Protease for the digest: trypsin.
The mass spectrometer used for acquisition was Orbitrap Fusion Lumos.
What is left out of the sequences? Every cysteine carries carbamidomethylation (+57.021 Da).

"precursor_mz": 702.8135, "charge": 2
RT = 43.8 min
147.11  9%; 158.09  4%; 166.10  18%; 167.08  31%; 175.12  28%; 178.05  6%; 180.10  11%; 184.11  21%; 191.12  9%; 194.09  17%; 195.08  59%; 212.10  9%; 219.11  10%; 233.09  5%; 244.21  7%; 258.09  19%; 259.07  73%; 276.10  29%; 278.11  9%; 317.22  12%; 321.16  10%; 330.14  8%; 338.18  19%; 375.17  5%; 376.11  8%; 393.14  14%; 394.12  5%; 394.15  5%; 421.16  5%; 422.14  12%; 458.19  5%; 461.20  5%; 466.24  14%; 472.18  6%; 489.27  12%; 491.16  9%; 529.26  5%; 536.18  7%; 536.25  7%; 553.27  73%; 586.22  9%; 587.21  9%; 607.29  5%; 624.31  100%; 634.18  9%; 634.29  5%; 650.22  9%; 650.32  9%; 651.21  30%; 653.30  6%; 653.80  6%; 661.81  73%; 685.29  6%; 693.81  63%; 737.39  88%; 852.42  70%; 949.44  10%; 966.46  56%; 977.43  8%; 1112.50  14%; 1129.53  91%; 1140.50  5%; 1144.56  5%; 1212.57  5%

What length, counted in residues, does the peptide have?
Length: 11 residues.

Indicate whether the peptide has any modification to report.
Yes. To be listed: oxidation on M2.

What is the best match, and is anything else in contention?
QM[Oxidation]YNDLASQYR
Certainty: 0.99

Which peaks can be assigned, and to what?
158.09	y1-NH3
175.12	y1
212.10	b2-CH4SO
258.09	b2-H2O
259.07	b2-NH3
276.10	b2
278.11	YN internal
321.16	y2-NH3
338.18	y2
375.17	b3-CH4SO
393.14	YND internal
421.16	b3-H2O
422.14	b3-NH3
466.24	y3
536.18	b4-NH3
536.25	y4-NH3
553.27	y4
607.29	y5-NH3
624.31	y5
650.22	b5-H2O
651.21	b5-NH3
693.81	prec-H2O++
737.39	y6
852.42	y7
949.44	y8-NH3
966.46	y8
1112.50	y9-NH3
1129.53	y9
1212.57	y10-CH4SO

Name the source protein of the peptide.
60S ribosomal protein L18a (EHI_035600, C4LXZ0), residues 101 to 111.

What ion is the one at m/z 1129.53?
You are looking at y9 at m/z 1129.53, which corresponds to the last 9 residues (YNDLASQYR), charge 1+.

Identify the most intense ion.
The peak at m/z 624.31 is assigned to y5, which represents the last 5 residues (ASQYR), charge 1+.